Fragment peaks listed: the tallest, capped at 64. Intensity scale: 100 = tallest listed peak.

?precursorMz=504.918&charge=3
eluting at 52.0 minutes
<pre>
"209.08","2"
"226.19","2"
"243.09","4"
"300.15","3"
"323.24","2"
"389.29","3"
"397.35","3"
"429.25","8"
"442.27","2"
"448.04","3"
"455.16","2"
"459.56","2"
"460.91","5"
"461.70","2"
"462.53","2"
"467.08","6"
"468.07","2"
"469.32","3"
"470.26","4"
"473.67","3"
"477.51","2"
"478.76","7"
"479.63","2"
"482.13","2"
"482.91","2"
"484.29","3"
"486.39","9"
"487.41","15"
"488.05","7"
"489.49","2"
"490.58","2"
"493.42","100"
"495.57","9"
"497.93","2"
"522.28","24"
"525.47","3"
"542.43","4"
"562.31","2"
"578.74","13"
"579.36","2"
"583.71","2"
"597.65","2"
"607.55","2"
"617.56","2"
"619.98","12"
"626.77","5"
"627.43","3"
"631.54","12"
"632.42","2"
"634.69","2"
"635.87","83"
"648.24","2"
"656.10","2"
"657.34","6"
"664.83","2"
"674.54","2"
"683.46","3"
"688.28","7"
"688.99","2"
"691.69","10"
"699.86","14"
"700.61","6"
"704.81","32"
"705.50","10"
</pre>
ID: NQNISYK(+8)DLEDR(+10) (99%)
Calculated mass: 1511.7335 Da | Intensity explained: 36% | Cleavages seen: 10 of 11 | From protein: 65 kDa membrane protein (NWMN_1872, A6QIG2) | Location: 73-84 | Residues the ladder does not order: D11-R12
Marked peaks:
y2 300.15
y3 429.25
y5 657.34
y6++ 397.35
y7++ 478.76
y8++ 522.28
y9++ 578.74
y10++ 635.87
y11++ 699.86
b2 243.09
b4 470.26
b8++ 486.39

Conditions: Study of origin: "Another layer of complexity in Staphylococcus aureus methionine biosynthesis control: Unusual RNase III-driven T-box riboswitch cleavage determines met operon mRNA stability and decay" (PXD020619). Source organism: Staphylococcus aureus subsp. aureus str. Newman. Digestion was done with trypsin. Note that fragmentation was by CID. Fragment m/z values are accurate only to about 0.5.